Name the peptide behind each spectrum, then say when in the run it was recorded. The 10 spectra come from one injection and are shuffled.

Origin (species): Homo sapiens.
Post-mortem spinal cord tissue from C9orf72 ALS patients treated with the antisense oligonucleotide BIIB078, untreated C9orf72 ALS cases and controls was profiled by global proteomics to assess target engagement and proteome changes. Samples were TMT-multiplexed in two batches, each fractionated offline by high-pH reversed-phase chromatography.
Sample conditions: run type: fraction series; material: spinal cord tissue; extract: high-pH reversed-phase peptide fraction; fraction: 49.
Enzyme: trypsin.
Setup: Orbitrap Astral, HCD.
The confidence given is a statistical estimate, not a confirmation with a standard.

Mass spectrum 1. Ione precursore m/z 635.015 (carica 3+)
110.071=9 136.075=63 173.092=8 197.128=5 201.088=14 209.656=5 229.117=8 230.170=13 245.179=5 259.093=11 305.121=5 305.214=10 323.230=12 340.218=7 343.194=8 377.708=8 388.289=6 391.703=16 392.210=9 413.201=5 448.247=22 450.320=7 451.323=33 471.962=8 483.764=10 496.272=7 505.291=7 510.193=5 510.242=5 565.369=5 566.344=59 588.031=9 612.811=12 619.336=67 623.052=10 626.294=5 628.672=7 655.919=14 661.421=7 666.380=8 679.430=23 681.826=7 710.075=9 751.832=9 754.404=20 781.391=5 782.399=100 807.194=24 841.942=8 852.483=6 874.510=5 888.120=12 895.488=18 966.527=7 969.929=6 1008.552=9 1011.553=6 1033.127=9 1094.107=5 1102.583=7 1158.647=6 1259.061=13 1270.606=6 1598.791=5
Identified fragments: 451.323 y_1 +K[+304.2071], 566.344 y_2 +D, 679.430 y_3 +L, 340.218 y_3++, 1008.552 y_6 +AEE, 505.291 b_2 +[+304.2071]-EA, 619.336 b_3 +N, 782.399 b_4 +Y, 895.488 b_5 +I, 966.527 b_6 +A, 661.421 y_3-H2O, 496.272 y_6-NH3++, 754.404 a_4, 173.092 internal-AE-CO, 201.088 internal-AE, 229.117 internal-LD, 259.093 internal-EE, 136.075 imm(Y), 305.214 intact tag
Matches: {"[+304.2071]-EANYIAEELDK[+304.2071]": "near certain, 99%"}
Eluted at 8.5 min

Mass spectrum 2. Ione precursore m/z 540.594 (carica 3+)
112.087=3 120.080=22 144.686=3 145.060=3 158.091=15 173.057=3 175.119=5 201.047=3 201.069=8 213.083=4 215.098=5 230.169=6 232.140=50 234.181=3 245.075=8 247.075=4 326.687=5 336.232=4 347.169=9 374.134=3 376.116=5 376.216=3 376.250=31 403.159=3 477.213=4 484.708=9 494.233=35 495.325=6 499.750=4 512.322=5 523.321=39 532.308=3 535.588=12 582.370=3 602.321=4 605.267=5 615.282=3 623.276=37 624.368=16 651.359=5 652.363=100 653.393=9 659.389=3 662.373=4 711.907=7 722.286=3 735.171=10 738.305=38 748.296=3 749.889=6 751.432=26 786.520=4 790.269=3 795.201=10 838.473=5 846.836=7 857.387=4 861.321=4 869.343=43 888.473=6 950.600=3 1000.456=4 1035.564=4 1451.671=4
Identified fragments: 175.119 y_1 +R, 232.140 y_2 +G, 347.169 y_3 +D, 494.233 y_4 +F, 623.276 y_5 +E, 738.305 y_6 +D, 869.343 y_7 +M, 484.708 y_8++ +V, 376.250 b_1 +[+304.2071]-A, 523.321 b_2 +F, 652.363 b_3 +E, 751.432 b_4 +V, 158.091 y_1-NH3, 477.213 y_4-NH3, 605.267 y_5-H2O, 495.325 a_2, 624.368 a_3, 145.060 internal-DG-CO, 173.057 internal-DG, 245.075 internal-DE, 247.075 internal-MD, 376.116 internal-MDE, 112.087 imm(R-NH3), 120.080 imm(F)
Matches: {"[+304.2071]-AFEVMDEFDGR": "near certain, 99%"}
Eluted at 10.2 min

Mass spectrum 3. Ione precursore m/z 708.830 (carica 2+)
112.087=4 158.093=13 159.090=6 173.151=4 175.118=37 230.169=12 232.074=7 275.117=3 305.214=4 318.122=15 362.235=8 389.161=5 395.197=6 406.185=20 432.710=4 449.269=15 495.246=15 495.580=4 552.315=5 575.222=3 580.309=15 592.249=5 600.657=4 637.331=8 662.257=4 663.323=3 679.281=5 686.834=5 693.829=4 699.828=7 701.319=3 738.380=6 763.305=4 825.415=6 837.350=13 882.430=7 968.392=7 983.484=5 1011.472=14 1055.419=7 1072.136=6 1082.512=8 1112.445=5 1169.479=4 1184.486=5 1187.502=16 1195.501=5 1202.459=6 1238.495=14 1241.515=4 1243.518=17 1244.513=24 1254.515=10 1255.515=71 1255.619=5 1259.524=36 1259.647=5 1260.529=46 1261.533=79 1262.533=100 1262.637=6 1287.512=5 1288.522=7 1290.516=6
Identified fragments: 175.118 y_1 +R, 406.185 y_3 +AC[+57.0215], 592.249 y_5 +GE, 679.281 y_6 +S, 837.350 y_8 +GT, 968.392 y_9 +M, 1055.419 y_10 +S, 362.235 b_1 +[+304.2071]-G, 449.269 b_2 +S, 580.309 b_3 +M, 637.331 b_4 +G, 738.380 b_5 +T, 825.415 b_6 +S, 882.430 b_7 +G, 1011.472 b_8 +E, 1082.512 b_9 +A, 158.093 y_1-NH3, 318.122 y_2-NH3, 389.161 y_3-NH3, 575.222 y_5-NH3, 662.257 y_6-NH3, 763.305 y_7-NH3, 552.315 a_3, 699.828 prec-H2O++, 112.087 imm(R-NH3), 305.214 intact tag
Matches: {"[+304.2071]-GSMGTSGEAC[+57.0215]R": "near certain, 99%"}
Eluted at 1.5 min

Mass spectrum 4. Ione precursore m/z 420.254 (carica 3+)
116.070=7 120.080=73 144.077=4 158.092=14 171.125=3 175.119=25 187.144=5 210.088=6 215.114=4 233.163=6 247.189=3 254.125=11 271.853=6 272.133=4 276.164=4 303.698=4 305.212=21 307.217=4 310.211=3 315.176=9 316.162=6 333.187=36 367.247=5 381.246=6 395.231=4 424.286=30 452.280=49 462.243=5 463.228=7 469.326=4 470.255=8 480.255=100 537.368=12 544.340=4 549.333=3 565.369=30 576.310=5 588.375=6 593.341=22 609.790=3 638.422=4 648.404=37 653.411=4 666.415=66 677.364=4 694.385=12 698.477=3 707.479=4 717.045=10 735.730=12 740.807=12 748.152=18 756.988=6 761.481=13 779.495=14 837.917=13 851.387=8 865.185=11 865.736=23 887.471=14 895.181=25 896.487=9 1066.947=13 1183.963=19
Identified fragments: 175.119 y_1 +R, 276.164 y_2 +T, 333.187 y_3 +G, 480.255 y_4 +F, 593.341 y_5 +I, 694.385 y_6 +T, 452.280 b_1 +[+304.2071]-F, 565.369 b_2 +I, 666.415 b_3 +T, 779.495 b_4 +I, 158.092 y_1-NH3, 315.176 y_3-H2O, 316.162 y_3-NH3, 462.243 y_4-H2O, 463.228 y_4-NH3, 576.310 y_5-NH3, 677.364 y_6-NH3, 395.231 y_7-H2O++, 648.404 b_3-H2O, 761.481 b_4-H2O, 424.286 a_1, 537.368 a_2, 638.422 a_3, 120.080 imm(F), 305.212 intact tag
Matches: {"[+304.2071]-FITIFGTR": "near certain, 99%"}
Eluted at 11.7 min

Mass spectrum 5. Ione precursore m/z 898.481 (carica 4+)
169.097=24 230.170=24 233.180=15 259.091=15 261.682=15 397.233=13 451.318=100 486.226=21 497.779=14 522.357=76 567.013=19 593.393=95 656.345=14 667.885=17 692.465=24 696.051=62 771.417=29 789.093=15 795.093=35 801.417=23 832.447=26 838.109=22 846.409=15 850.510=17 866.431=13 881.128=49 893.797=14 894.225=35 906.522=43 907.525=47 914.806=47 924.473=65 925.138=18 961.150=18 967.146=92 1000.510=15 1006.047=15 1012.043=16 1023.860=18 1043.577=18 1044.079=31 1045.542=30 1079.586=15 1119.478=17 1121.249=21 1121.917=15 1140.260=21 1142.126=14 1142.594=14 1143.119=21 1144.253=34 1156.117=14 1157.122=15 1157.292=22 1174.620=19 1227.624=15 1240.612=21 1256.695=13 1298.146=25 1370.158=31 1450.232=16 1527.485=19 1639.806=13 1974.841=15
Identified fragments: 451.318 y_1 +K[+304.2071], 522.357 y_2 +A, 261.682 y_2++, 593.393 y_3 +A, 692.465 y_4 +V, 1079.586 y_7 +EEE, 1227.624 y_16++, 567.013 b_7+++, 1043.577 b_10++ +EEE, 696.051 b_10+++, 771.417 b_12+++ +PE, 795.093 b_13+++ +A, 838.109 b_14+++ +E, 881.128 b_15+++ +E, 1450.232 b_17++ +EE, 967.146 b_17+++, 1023.860 b_19+++ +VA, 894.225 prec-NH3++++, 259.091 internal-EE, 1044.079 b_10++ isotope
Matches: {"[+304.2071]-K[+304.2071]EAAEEK[+304.2071]EEEPEAEEEEVAAK[+304.2071]": "near certain, 99%"}
Eluted at 4.3 min

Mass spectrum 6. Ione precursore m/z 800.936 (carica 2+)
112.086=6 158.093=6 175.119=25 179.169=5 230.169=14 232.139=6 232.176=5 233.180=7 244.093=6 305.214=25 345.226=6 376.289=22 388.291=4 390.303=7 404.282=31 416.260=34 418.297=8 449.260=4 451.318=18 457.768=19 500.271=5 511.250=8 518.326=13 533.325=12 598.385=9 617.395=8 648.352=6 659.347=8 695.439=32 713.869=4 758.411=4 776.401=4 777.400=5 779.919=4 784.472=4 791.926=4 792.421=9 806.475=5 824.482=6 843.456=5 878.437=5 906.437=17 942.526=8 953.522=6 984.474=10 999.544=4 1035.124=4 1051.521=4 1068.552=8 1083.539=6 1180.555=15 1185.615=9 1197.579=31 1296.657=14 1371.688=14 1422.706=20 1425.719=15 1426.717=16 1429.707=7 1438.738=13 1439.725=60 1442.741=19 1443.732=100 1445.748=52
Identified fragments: 451.318 y_1 +K[+304.2071], 598.385 y_2 +F, 695.439 y_3 +P, 824.482 y_4 +E, 953.522 y_5 +E, 1068.552 y_6 +D, 418.297 b_1 +[+304.2071]-I, 533.325 b_2 +D, 648.352 b_3 +D, 777.400 b_4 +E, 906.437 b_5 +E, 806.475 y_4-H2O, 1051.521 y_6-NH3, 390.303 a_1, 878.437 a_5, 791.926 prec-H2O++, 792.421 prec-NH3++, 305.214 intact tag
Matches: {"[+304.2071]-IDDEEPFK[+304.2071]": "near certain, 99%"}
Eluted at 6.6 min

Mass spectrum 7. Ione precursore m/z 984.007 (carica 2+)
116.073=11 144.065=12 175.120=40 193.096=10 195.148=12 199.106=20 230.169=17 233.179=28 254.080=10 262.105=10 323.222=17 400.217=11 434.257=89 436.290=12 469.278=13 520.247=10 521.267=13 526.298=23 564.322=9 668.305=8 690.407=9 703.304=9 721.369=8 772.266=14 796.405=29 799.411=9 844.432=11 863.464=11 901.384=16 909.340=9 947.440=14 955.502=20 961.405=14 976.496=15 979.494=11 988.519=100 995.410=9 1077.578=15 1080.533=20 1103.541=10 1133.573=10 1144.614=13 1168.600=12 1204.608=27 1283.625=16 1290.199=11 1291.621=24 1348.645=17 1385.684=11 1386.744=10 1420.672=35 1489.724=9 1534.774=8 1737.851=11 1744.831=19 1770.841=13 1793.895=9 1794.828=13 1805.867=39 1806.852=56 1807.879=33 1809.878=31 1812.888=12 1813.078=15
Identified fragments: 175.120 y_1 +R, 988.519 y_9, 1103.541 y_10 +D, 1204.608 y_11 +T, 1291.621 y_12 +S, 1420.672 y_13 +E, 434.257 b_1 +[+304.2071]-E, 979.494 b_6, 1080.533 b_7 +T, 469.278 y_4-NH3, 526.298 y_5-NH3, 799.411 y_7-NH3, 400.217 y_7-NH3++, 1133.573 b_8-H2O
Matches: {"[+304.2071]-EIESTDTAC[+57.0215]IGPTLR": "near certain, 99%"}
Eluted at 6.1 min

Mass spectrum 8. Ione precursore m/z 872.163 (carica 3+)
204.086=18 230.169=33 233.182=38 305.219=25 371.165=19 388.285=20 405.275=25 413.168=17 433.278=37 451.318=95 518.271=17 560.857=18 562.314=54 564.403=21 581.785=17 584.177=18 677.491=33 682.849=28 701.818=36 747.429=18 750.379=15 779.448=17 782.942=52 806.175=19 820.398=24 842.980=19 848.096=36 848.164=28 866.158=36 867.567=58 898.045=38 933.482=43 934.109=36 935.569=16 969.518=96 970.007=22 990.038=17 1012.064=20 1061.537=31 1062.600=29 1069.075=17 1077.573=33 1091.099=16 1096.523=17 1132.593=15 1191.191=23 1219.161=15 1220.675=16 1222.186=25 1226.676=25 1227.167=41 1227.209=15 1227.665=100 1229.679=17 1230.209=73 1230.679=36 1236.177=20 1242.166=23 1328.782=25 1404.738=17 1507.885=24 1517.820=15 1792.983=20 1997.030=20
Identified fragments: 451.318 y_1 +K[+304.2071], 564.403 y_2 +L, 677.491 y_3 +L, 935.569 y_5 +EE, 898.045 y_10++, 433.278 b_1 +[+304.2071]-Q, 562.314 b_2 +E, 820.398 b_4 +EE, 933.482 b_5 +L, 1061.537 b_6 +Q, 782.942 b_8++ +AK[+304.2071], 405.275 a_1, 866.158 prec-H2O+++, 747.429 internal-QAK[+304.2071]D
Matches: {"[+304.2071]-QEEELQAK[+304.2071]DEELLK[+304.2071]": "near certain, 99%"}
Eluted at 7.1 min

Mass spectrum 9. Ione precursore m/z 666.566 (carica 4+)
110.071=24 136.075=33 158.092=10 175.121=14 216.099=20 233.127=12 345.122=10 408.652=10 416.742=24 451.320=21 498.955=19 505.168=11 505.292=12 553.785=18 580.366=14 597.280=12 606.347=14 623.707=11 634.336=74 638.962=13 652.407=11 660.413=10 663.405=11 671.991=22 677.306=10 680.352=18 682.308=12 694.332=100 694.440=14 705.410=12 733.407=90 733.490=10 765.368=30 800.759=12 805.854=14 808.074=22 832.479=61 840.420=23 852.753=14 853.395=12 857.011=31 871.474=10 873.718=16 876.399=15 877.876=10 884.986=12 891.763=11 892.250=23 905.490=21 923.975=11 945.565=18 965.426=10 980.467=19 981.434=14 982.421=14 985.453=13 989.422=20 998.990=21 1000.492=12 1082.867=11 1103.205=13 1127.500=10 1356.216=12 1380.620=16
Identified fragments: 175.121 y_1 +R, 597.280 y_4 +YC[+57.0215]V, 694.332 y_5 +P, 765.368 y_6 +A, 980.467 y_8 +SQ, 1127.500 y_9 +M[+15.9949], 505.292 b_2 +[+304.2071]-EA, 634.336 b_3 +E, 733.407 b_4 +V, 832.479 b_5 +V, 945.565 b_6 +L, 158.092 y_1-NH3, 677.306 y_5-NH3, 876.399 y_7-NH3, 1380.620 y_12-CH4SO, 606.347 a_3, 705.410 a_4, 216.099 internal-SQ, 136.075 imm(Y)
Matches: {"[+304.2071]-EAEVVLC[+57.0215]GGTESM[+15.9949]SQAPYC[+57.0215]VR": "near certain, 99%"}
Eluted at 6.8 min

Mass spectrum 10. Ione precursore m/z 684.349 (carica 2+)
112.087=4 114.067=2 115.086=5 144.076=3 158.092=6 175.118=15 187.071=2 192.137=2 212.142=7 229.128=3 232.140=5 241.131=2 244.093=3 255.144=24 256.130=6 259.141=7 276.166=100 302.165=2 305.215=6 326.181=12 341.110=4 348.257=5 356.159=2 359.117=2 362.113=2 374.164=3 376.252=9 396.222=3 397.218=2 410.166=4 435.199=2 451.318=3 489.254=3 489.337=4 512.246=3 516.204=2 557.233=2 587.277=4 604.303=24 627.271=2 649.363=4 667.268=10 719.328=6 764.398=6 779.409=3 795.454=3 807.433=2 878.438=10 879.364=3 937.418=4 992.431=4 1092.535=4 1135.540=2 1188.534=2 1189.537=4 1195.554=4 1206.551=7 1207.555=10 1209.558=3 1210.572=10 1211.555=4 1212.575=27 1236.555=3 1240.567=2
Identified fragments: 175.118 y_1 +R, 276.166 y_2 +T, 604.303 y_5 +NVD, 719.328 y_6 +D, 879.364 y_7 +C[+57.0215], 992.431 y_8 +L, 376.252 b_1 +[+304.2071]-A, 489.337 b_2 +L, 649.363 b_3 +C[+57.0215], 764.398 b_4 +D, 878.438 b_5 +N, 1092.535 b_7 +VD, 158.092 y_1-NH3, 259.141 y_2-NH3, 374.164 y_3-NH3, 587.277 y_5-NH3, 348.257 a_1, 112.087 imm(R-NH3), 305.215 intact tag
Matches: {"[+304.2071]-ALC[+57.0215]DNVDTR": "near certain, 99%"}
Eluted at 2.2 min